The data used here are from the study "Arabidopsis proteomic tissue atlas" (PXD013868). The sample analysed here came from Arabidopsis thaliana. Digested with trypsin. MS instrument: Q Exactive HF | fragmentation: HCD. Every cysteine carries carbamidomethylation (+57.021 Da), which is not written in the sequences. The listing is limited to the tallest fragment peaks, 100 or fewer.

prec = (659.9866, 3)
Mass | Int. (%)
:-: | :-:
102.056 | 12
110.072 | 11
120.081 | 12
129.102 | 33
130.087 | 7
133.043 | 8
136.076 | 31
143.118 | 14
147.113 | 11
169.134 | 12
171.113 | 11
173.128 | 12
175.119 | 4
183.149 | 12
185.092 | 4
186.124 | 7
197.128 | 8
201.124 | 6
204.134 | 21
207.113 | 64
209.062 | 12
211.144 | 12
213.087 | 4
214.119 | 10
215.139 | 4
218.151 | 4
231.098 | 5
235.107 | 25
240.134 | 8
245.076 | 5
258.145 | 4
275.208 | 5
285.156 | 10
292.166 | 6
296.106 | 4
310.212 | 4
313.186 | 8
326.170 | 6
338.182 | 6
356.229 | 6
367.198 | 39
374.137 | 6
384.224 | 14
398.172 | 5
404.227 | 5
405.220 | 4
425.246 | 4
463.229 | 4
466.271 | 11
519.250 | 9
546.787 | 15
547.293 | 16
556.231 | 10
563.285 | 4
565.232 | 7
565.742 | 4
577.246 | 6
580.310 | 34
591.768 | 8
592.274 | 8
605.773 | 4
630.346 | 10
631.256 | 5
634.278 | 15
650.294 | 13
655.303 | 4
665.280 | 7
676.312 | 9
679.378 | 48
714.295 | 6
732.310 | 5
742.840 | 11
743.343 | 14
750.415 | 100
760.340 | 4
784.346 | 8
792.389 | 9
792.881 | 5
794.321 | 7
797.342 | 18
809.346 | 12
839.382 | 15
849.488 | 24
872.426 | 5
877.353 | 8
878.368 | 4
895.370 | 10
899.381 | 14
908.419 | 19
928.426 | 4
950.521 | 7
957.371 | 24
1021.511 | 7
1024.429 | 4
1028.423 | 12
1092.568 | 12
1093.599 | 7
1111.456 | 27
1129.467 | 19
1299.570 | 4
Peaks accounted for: {"immonium E": 102.056, "immonium F": 120.081, "y1-H2O": 129.102, "y1-NH3": 130.087, "immonium Y": 136.076, "int. VA-CO": 143.118, "y1": 147.113, "int. VA": 171.113, "int. TV-CO": 173.128, "y2-H2O": 186.124, "int. TV": 201.124, "y2": 204.134, "a2": 207.113, "int. ET-H2O": 213.087, "int. VN": 214.119, "int. ET": 231.098, "b2": 235.107, "int. KE-H2O": 240.134, "int. ED": 245.076, "int. KE": 258.145, "int. AVN": 285.156, "int. YK": 292.166, "int. VNV": 313.186, "y3": 367.198, "int. VAVN": 384.224, "b3": 398.172, "y8++": 425.246, "y4": 466.271, "b9-H2O++": 556.231, "y5-NH3": 563.285, "b9++": 565.232, "y5": 580.310, "b10-H2O++": 605.773, "b11++": 650.294, "b5": 655.303, "y6": 679.378, "y7": 750.415, "b6": 784.346, "y8": 849.488, "y15++": 872.426, "b7": 899.381, "y9": 950.521, "b8": 1028.423, "b9-H2O": 1111.456, "b9": 1129.467, "b11": 1299.570}
Candidate peptides:
1) SFYKEEDETVAVNVYGK (0.99)
Mods: none
Chemical formula: C89H132N20O31
Calculated mass: 1976.9367 Da
Precursor error: +0.6 ppm
Explained intensity: 62%
Neutral mass: 1976.938 Da
Residues whose order the peaks leave open: S1-F2, K4-E5
Looks chimeric with: KLCEYDVICYDDQTR/3 at m/z 659.96, with y1 175.119, y3 404.227, y4 519.250, y5 634.278, y6 797.342, b6 809.346, b7 908.419, y7 957.371